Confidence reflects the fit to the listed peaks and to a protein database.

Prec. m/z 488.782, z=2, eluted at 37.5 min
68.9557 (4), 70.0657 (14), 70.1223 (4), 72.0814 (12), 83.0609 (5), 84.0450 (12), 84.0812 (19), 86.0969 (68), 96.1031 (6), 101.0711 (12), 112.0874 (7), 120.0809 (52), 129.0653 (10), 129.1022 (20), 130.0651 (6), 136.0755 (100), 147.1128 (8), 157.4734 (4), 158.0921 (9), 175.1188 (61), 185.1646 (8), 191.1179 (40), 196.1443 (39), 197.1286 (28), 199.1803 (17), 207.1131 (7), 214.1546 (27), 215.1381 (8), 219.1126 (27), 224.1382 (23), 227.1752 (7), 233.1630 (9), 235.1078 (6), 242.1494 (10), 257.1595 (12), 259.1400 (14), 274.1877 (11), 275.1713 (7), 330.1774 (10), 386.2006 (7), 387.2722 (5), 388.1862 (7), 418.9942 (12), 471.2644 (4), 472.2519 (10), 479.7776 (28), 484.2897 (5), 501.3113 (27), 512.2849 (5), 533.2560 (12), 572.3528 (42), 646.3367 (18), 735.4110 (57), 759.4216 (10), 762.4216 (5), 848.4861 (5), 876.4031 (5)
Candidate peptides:
  QLYANLVR - 99%
PTMs: none
Elemental formula: C44H73N13O12
Monoisotopic mass: 975.5502 Da
Matched intensity: 55%
Bonds covered: 7 of 7
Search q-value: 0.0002
From protein: Eukaryotic translation initiation factor 3 subunit C (NIP1, A0A1L9UYV2)
Location: 399-406
Organism: Aspergillus brasiliensis
Measured neutral mass: 975.549 Da
Order not fixed by the main ion series: none
Fragment ions: 72.0814 [immonium V]; 84.0450 [immonium Q-NH3]; 86.0969 [immonium L/I]; 101.0711 [a1+]; 112.0874 [immonium R-NH3]; 136.0755 [immonium Y]; 158.0921 [y1-NH3+]; 175.1188 [y1+]; 207.1131 [int YA-CO]; 214.1546 [a2+]; 224.1382 [b2-H2O+]; 235.1078 [int YA]; 242.1494 [b2+]; 257.1595 [y2-NH3+]; 274.1877 [y2+]; 387.2722 [y3+]; 388.1862 [b3-NH3+]; 479.7776 [prec-H2O++]; 484.2897 [y4-NH3+]; 501.3113 [y4+]; 572.3528 [y5+]; 735.4110 [y6+]; 848.4861 [y7+]

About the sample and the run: The origin of the sample is Aspergillus brasiliensis CBS 101740. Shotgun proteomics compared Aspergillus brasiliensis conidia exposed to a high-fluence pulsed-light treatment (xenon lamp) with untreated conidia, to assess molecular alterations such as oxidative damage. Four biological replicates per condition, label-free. Enzymatic digestion was performed using trypsin. Run on Q Exactive HF.